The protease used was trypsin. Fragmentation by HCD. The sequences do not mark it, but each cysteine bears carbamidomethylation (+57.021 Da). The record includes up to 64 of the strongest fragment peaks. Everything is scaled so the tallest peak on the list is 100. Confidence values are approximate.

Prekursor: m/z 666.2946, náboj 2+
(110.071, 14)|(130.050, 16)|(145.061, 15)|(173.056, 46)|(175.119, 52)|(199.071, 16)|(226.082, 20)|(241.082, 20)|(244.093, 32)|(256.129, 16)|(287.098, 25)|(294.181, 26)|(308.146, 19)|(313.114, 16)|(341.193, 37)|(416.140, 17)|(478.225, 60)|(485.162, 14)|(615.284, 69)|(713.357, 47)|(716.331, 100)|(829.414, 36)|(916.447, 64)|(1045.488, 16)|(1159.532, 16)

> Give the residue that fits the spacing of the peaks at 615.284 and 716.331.
They sit 101.047 apart, and that matches threonine (T) (residue mass 101.048).

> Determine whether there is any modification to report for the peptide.
Yes. Mods: carbamylation on the N-terminus.

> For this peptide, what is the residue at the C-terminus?
It is arginine (R).

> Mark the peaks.
110.071 is imm. H; 145.061 is a1; 173.056 is b1; 175.119 is y1; 226.082 is int(NE-H2O); 244.093 is int(NE); 287.098 is b2; 308.146 is y5^2; 416.140 is b3; 478.225 is y4; 485.162 is b4-H2O; 615.284 is y5; 716.331 is y6; 829.414 is y7; 916.447 is y8; 1045.488 is y9; 1159.532 is y10

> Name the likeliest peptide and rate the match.
[+43.0058]-ENESLTHSTDR
Certainty: high

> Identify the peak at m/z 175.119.
The m/z 175.119 peak is y1, meaning the last residue (R), charge 1+.

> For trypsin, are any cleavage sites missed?
Missed sites: 0.

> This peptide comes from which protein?
Palladin (PALLD, Q8WX93), residues 1270 to 1280.